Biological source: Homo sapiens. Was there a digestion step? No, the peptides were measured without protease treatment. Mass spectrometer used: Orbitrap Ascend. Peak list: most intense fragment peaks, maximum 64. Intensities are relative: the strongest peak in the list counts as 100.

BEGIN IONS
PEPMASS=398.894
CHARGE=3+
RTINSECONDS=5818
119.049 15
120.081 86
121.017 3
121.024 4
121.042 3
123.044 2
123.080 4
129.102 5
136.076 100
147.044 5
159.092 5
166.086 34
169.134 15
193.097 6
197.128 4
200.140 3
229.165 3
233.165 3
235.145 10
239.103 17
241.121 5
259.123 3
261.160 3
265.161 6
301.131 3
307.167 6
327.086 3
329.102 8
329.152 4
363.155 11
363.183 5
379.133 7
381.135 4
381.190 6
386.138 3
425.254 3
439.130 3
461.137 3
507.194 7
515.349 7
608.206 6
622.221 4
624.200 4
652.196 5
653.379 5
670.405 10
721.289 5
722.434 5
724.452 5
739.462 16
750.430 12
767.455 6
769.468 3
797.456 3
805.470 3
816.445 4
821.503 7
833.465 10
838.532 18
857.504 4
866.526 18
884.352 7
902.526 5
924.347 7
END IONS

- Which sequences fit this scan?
  KKWNLPVYF
ID confidence: high, 99%

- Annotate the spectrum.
  y1 166.086; y2 329.152; b2++ 129.102; b5 670.405; b6 767.455; b7 866.526; b5-NH3 653.379; b6-NH3 750.430; b7-NH3++ 425.254; a6 739.462; a7 838.532; int(PV-CO) 169.134; int(PV) 197.128; int(WN) 301.131; imm F 120.081; imm Y 136.076; imm W 159.092

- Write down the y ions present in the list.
  y1 and y2.